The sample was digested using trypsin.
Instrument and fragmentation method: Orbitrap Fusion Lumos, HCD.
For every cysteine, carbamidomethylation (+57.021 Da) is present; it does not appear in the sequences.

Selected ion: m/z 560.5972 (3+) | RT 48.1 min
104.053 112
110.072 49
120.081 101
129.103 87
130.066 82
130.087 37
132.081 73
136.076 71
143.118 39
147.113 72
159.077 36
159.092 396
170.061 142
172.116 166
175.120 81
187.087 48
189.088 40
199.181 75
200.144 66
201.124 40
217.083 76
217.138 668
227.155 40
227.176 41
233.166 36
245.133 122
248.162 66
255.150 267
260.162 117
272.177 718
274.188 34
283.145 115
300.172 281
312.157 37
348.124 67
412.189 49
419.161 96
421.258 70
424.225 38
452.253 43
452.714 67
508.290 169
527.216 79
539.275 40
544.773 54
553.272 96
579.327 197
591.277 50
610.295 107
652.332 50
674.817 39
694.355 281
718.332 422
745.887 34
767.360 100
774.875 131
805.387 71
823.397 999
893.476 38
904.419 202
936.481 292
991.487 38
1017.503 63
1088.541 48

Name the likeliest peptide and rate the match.
1) MLSEMAIHDAEGFTK (confident)

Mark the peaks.
104.053 (immonium M); 110.072 (immonium H); 120.081 (immonium F); 129.103 (y1-18); 130.087 (y1-17); 147.113 (y1); 217.138 (a2); 245.133 (b2); 248.162 (y2); 348.124 (int. SEM); 419.161 (int. SEMA); 452.253 (y4); 452.714 (y8^2); 544.773 (y10^2); 610.295 (y11^2); 652.332 (y6); 674.817 (y12^2); 718.332 (y13^2); 767.360 (y7); 774.875 (y14^2); 904.419 (y8); 1017.503 (y9); 1088.541 (y10)

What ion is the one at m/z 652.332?
The peak at m/z 652.332 is y6: the last 6 residues (AEGFTK), charge 1+.

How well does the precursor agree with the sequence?
The deviation from the calculated m/z of 560.5971 is +0.2 ppm.

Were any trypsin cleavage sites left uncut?
Zero.

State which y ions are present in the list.
y1, y2, y4, y6, y7, y8, y9, y10, y11, y12, y13 and y14.